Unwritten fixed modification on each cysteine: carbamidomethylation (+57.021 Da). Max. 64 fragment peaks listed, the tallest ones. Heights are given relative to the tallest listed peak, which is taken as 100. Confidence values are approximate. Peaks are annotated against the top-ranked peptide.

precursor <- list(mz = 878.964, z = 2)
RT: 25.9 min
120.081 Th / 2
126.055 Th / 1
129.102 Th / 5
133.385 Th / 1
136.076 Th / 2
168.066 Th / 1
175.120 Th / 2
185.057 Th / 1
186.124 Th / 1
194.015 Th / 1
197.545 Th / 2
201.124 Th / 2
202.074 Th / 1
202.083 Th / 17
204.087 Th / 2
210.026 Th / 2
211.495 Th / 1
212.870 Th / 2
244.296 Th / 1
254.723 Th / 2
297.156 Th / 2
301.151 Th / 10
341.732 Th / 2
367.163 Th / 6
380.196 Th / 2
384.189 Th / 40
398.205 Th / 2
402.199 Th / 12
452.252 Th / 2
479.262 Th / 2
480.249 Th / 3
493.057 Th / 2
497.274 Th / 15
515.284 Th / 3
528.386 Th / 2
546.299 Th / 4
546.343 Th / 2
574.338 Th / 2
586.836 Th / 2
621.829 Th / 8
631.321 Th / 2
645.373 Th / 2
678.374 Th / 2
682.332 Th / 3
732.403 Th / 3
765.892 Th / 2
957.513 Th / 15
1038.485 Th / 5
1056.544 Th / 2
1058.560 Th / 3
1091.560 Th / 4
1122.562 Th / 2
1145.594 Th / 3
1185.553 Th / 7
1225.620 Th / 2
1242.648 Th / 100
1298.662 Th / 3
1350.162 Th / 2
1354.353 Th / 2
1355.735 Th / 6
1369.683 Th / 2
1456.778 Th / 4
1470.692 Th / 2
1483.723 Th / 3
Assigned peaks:
m/z 175.12: y1
m/z 546.30: y5
m/z 645.37: y6
m/z 732.40: y7
m/z 957.51: y9
m/z 479.26: y9²⁺
m/z 1058.56: y10
m/z 1145.59: y11
m/z 1242.65: y12
m/z 621.83: y12²⁺
m/z 1355.74: y13
m/z 678.37: y13²⁺
m/z 1456.78: y14
m/z 202.08: b2
m/z 301.15: b3
m/z 402.20: b4
m/z 515.28: b5
m/z 1225.62: y12-NH3
m/z 185.06: b2-NH3
m/z 384.19: b4-H2O
m/z 497.27: b5-H2O
m/z 201.12: int. VT
Best match: SNVTIPSTPQSVGVNTR, 0.99
PTMs: none
Chemical formula: C73H125N23O27
Monoisotopic mass: 1755.9115 Da
Backbone bonds with an ion: 11 of 16
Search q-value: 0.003
Species: Homo sapiens
Neutral mass: 1755.913 Da
Cleavage: one end was not made by the enzyme

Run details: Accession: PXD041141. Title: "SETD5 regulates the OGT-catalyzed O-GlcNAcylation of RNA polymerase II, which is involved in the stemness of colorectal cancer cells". organism=Homo sapiens. The study asks how SETD5 drives stemness of colorectal cancer cells and whether it mediates OGT-catalyzed O-GlcNAcylation of RNA polymerase II. For mass spectrometry, Flag-tagged SETD5 was expressed in HEK293T cells together with OGT under OGA inhibitor (Thiamet-G) treatment, immunoprecipitated, and gel-digested to map its O-GlcNAcylation sites. Sample conditions: strain: HEK293T; material: cells, anti-FLAG immunoprecipitate (SETD5 gel band); genotype: Flag-SETD5 and OGT overexpression; treatment: Thiamet-G (OGA inhibitor); extract: anti-FLAG immunoprecipitation, in-gel tryptic digest. Protease: trypsin. Spectra from Orbitrap Fusion Lumos, fragmentation method HCD.